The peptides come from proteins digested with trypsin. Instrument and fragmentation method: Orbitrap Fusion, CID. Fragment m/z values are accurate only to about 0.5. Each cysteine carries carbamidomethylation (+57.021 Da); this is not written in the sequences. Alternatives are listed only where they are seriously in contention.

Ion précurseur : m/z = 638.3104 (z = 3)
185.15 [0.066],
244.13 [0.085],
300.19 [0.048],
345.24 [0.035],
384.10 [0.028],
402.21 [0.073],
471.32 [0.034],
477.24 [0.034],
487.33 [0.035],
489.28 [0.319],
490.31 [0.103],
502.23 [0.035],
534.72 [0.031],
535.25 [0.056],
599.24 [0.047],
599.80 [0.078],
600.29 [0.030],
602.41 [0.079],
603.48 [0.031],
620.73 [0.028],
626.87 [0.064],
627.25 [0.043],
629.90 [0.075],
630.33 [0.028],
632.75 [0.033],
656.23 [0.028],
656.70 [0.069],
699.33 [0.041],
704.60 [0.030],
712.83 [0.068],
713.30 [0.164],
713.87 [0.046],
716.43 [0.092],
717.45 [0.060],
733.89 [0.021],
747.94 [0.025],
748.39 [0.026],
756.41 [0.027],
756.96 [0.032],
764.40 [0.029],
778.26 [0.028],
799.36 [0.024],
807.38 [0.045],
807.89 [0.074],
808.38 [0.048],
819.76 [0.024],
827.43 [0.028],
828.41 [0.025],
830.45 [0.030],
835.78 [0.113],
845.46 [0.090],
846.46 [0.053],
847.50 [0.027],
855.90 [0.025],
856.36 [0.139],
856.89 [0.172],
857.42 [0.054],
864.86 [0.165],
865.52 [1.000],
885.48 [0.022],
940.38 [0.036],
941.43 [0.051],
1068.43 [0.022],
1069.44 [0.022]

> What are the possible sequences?
ALDSDKFYQENLSGTPK
Assignment confidence: very strong

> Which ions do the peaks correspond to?
185.15 b2+ | 244.13 y2+ | 300.19 b3+ | 345.24 y3+ | 402.21 y4+ | 487.33 y9++ | 489.28 y5+ | 490.31 y5+ iso1 | 502.23 b5+ | 534.72 b9++ | 599.24 b10++ | 602.41 y6+ | 603.48 y6+ iso1 | 630.33 b6+ | 713.30 b12++ | 716.43 y7+ | 756.41 b13++ | 807.38 y14++ | 835.78 b15++ | 845.46 y8+ | 846.46 y8+ iso1 | 856.89 y15-NH3++ | 864.86 y15++ | 940.38 b8+ | 1068.43 b9+

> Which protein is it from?
acetyl-CoA C-acyltransferase (AB1Y20_008943, A0AB34K0Q0), residues 345 to 361.

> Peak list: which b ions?
b2, b3, b5, b6, b8, b9, b10, b12, b13 and b15.

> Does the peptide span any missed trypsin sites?
1, namely after K6.

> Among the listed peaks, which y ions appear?
y2, y3, y4, y5, y6, y7, y8, y9, y14 and y15.